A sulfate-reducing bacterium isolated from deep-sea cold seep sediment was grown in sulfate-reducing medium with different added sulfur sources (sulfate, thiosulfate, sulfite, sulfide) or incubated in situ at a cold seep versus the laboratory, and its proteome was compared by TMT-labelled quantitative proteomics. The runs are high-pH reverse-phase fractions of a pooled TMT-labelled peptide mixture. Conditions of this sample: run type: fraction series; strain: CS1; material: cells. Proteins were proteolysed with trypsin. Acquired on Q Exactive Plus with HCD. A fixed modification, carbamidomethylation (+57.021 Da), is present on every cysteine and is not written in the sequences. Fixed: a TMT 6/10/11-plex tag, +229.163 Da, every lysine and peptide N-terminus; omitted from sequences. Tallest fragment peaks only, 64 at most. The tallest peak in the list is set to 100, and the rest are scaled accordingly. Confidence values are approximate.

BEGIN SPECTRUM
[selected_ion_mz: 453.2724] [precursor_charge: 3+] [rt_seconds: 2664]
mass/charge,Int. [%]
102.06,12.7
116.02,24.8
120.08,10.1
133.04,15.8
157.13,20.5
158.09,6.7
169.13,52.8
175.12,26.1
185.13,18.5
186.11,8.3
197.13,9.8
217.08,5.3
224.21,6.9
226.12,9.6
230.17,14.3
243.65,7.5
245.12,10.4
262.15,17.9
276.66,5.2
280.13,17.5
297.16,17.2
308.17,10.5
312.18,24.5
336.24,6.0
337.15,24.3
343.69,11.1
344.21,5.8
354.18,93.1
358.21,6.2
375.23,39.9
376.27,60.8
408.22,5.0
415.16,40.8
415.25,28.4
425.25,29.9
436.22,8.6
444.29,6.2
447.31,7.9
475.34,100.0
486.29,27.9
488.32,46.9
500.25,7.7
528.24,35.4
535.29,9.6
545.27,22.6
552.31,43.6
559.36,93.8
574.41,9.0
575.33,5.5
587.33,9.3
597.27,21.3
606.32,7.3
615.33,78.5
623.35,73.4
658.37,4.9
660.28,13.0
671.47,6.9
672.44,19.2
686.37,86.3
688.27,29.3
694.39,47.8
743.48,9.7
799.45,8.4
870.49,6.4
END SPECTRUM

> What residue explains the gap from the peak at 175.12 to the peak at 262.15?
The gap equals 87.03 and corresponds to serine (S), which has a residue mass of 87.03.

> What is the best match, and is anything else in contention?
NAAEAIALLSR
Confidence: 0.99

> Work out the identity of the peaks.
559.36 is y5, 686.37 is b5, 615.33 is b4, 488.32 is y4, 375.23 is y3, 415.25 is b2, 486.29 is b3, 175.12 is y1, 672.44 is y6, 262.15 is y2, 230.17 is cleaved tag, 102.06 is Imm-E, 245.12 is y2-NH3, 743.48 is y7, 799.45 is b6, 158.09 is y1-NH3, 870.49 is b7, 358.21 is y3-NH3, 344.21 is b1, 658.37 is a5

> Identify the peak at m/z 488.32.
m/z 488.32 is due to y4, that is, the last 4 residues (LLSR), charge 1+.